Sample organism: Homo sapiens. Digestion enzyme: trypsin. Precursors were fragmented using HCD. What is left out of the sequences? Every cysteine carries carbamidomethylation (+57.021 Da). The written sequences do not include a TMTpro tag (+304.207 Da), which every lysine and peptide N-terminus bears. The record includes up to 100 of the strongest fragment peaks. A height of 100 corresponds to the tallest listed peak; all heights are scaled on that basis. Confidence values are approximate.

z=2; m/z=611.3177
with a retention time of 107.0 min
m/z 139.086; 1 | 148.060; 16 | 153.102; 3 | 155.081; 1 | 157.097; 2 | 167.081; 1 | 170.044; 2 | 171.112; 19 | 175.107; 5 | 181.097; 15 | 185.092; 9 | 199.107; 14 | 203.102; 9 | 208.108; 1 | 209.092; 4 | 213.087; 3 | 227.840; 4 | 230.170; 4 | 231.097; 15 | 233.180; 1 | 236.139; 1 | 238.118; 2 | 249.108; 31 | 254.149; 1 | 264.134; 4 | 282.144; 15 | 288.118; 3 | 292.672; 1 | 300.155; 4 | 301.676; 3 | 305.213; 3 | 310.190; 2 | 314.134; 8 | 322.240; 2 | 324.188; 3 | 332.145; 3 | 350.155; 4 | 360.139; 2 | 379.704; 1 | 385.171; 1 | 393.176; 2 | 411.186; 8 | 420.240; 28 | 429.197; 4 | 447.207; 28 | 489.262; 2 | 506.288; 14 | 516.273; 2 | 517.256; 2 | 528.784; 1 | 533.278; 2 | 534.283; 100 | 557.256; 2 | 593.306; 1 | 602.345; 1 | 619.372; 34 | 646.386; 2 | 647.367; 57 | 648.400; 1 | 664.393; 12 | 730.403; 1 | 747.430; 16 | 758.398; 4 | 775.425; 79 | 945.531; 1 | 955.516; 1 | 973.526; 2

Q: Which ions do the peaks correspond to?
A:
y(1) +E	148.060
y(2) +T	249.108
y(3) +T	350.155
y(4) +P	447.207
b(1) +D	420.240
b(2) +N	534.283
b(3) +I	647.367
b(4) +Q	775.425
b(6) +PT	973.526
y(2)-H2O	231.097
y(3)-H2O	332.145
y(4)-H2O	429.197
y(5)-H2O	557.256
b(2)-H2O	516.273
b(2)-NH3	517.256
b(4)-NH3	758.398
b(6)-H2O	955.516
a(2)	506.288
a(3)	619.372
a(4)	747.430
a(6)	945.531
int PT-CO	171.112
int TT-CO	175.107
int PT-H2O	181.097
int TT-H2O	185.092
int PT	199.107
int TT	203.102
int PTT-H2O	282.144
int PTT	300.155
intact tag	305.213

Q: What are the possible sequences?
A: {"DNIQPTTE": "99%"}

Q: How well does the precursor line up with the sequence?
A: The error is -0.1 ppm relative to the theoretical m/z of 611.3177.

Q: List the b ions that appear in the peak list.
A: b1, b2, b3, b4 and b6.

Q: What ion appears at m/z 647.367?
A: Identity of m/z 647.367: b(3) - the first 3 residues (DNI), charge 1+.